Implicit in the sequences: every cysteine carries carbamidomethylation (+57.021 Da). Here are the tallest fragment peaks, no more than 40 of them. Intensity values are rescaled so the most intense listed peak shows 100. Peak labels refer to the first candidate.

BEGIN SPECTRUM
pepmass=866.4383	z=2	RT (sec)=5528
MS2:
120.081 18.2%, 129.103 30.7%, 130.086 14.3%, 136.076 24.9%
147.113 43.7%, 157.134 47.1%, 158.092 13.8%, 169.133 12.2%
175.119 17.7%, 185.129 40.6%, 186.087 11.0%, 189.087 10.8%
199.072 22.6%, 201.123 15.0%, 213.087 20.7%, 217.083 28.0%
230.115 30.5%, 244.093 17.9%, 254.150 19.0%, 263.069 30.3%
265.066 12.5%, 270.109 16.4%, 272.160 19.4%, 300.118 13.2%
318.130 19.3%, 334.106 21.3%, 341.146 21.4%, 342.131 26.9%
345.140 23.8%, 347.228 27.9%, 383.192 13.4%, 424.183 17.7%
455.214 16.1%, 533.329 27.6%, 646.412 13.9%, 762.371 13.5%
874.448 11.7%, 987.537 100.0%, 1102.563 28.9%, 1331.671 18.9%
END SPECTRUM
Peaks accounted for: 147.11: y1 +K; 347.23: y3 +TV; 533.33: y5 +SV; 646.41: y6 +I; 987.54: y9 +PED; 1102.56: y10 +D; 1331.67: y12 +TQ; 185.13: b2 +AL; 272.16: b3 +S; 129.10: y1-H2O; 130.09: y1-NH3; 254.15: b3-H2O; 383.19: b4-H2O; 157.13: a2; 189.09: internal SE-CO; 199.07: internal SE-H2O; 201.12: internal LS; 213.09: internal DP; 217.08: internal SE; 230.12: internal TQ; 244.09: internal QD; 300.12: internal SET-H2O; 318.13: internal SET; 341.15: internal QDP; 342.13: internal DPE; 345.14: internal TQD; 455.21: internal PEDI
Proposed sequence: ALSETQDPEDISVTVK - 0.99
Chemical formula: C73H122N18O30 | Theoretical neutral mass: 1730.8574 Da | Precursor mass error: +2.7 ppm | Matched intensity: 76% | Cleavages seen: 9 of 15 | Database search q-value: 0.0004 | Protein: Probable clathrin heavy chain 1 (chc-1, P34574) | Residues: 980-995 | Observed mass: 1730.862 Da | Specificity: one end was not made by the enzyme

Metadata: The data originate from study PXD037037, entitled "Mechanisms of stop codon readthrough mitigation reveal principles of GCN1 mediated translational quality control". Species listed for the study: Caenorhabditis elegans and Homo sapiens. Peptides were produced with trypsin as the protease. Mass spectrometer Q Exactive HF, fragmentation HCD.